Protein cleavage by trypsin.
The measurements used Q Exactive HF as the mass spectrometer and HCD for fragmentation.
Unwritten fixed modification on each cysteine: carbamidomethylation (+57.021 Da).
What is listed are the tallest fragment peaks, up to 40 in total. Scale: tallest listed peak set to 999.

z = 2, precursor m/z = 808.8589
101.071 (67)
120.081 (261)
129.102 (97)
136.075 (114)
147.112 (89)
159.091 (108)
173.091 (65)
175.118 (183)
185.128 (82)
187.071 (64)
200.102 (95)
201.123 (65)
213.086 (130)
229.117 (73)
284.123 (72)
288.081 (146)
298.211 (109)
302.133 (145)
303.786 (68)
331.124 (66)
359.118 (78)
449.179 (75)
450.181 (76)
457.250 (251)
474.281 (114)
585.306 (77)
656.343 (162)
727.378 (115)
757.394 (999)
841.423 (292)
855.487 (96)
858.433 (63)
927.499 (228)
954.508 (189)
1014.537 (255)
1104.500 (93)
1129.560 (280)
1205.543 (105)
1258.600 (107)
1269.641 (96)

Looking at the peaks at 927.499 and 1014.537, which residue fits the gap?
Taking the difference yields 87.038, in agreement with serine (S), residue mass 87.032.

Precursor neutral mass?
1615.703 Da, which is the difference m/z − 1.00728 multiplied by 2.

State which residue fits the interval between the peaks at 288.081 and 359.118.
The spacing comes out at 71.037. That corresponds to alanine (A), residue mass 71.037.

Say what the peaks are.
m/z 175.118: y(1) +R
m/z 474.281: y(3) +IW
m/z 757.394: y(6) +PAD
m/z 927.499: y(8) +GI
m/z 1014.537: y(9) +S
m/z 1129.560: y(10) +D
m/z 1258.600: y(11) +E
m/z 288.081: b(3) +GDD
m/z 359.118: b(4) +A
m/z 457.250: y(3)-NH3
m/z 331.124: a(4)
m/z 187.071: int. DA
m/z 201.123: int. DI-CO
m/z 229.117: int. DI
m/z 284.123: int. PAD
m/z 159.091: immonium W

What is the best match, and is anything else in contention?
GDDAEDSGIPADIWR (99%)